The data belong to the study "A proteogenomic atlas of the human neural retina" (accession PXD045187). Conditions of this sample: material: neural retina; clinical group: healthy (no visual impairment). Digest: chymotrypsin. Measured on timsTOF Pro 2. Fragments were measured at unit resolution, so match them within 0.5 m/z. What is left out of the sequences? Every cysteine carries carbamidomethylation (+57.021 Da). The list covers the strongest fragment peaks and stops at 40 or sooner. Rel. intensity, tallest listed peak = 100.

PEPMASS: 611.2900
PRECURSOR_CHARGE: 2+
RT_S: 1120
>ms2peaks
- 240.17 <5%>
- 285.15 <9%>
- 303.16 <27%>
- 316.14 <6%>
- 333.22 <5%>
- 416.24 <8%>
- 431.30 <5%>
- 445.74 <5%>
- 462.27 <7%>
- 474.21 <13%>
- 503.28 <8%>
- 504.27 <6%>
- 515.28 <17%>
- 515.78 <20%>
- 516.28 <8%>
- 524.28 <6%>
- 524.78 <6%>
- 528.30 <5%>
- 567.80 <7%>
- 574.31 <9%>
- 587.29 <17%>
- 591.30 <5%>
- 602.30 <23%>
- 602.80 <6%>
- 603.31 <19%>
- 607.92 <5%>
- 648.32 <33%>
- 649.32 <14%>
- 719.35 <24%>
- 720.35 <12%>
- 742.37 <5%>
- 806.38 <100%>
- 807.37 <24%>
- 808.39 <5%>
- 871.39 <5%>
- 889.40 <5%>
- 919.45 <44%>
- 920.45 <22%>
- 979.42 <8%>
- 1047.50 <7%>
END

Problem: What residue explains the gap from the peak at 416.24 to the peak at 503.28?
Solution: The spacing comes out at 87.04. That corresponds to serine (S), residue mass 87.03.

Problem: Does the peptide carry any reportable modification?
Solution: No, nothing to report.

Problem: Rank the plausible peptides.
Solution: SSQISAGEEKW
Confidence: very high, 99%

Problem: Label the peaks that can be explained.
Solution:
| m/z | ion |
|---|---|
| 333.22 | y2 |
| 462.27 | y3 |
| 591.30 | y4 |
| 648.32 | y5 |
| 719.35 | y6 |
| 806.38 | y7 |
| 919.45 | y8 |
| 1047.50 | y9 |
| 524.28 | y9²⁺ |
| 567.80 | y10²⁺ |
| 303.16 | b3 |
| 416.24 | b4 |
| 503.28 | b5 |
| 574.31 | b6 |
| 889.40 | b9 |
| 515.28 | y9-H2O²⁺ |
| 285.15 | b3-H2O |
| 742.37 | b8-H2O |
| 871.39 | b9-H2O |
| 602.30 | parent-H2O²⁺ |
| 649.32 | y5 13C |
| 720.35 | y6 13C |
| 807.37 | y7 13C |
| 920.45 | y8 13C |

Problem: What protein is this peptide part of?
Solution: Protein LYRIC (MTDH, Q86UE4), residues 294 to 304.

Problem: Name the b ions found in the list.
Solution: b3, b4, b5, b6 and b9.

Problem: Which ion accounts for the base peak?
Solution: Peak at m/z 806.38, assigned y7: the last 7 residues (SAGEEKW), charge 1+.

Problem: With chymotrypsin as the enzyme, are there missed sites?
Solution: No.